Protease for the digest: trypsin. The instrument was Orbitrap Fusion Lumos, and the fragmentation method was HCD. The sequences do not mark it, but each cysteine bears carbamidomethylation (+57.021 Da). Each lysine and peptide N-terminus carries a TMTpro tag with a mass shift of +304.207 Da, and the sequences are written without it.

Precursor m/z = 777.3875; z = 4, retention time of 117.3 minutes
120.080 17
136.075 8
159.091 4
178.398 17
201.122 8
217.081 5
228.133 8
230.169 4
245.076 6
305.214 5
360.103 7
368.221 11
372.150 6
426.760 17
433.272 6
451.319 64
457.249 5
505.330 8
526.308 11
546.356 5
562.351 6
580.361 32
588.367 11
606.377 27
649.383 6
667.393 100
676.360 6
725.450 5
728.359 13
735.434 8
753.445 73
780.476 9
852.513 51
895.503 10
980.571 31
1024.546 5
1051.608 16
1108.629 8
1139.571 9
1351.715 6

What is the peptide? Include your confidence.
SLTFVQAGQDLEENMDEDISEK
Est. probability: 99%

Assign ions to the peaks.
m/z 120.080: imm(F)
m/z 201.122: internal-IS
m/z 217.081: internal-SE
m/z 228.133: internal-VQ
m/z 245.076: internal-DE
m/z 305.214: cleaved tag
m/z 360.103: internal-DED
m/z 372.150: internal-AGQD
m/z 451.319: y(1)
m/z 505.330: b(2)
m/z 562.351: y(2)-H2O
m/z 580.361: y(2)
m/z 588.367: b(3)-H2O
m/z 606.377: b(3)
m/z 649.383: y(3)-H2O
m/z 667.393: y(3)
m/z 725.450: a(4)
m/z 735.434: b(4)-H2O
m/z 753.445: b(4)
m/z 780.476: y(4)
m/z 852.513: b(5)
m/z 895.503: y(5)
m/z 980.571: b(6)
m/z 1024.546: y(6)
m/z 1051.608: b(7)
m/z 1108.629: b(8)
m/z 1139.571: y(7)
m/z 1351.715: b(10)

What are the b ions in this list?
b2, b3, b4, b5, b6, b7, b8 and b10.

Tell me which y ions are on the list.
y1, y2, y3, y4, y5, y6 and y7.

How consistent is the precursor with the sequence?
Calculated m/z: 777.3900; error: -3.2 ppm.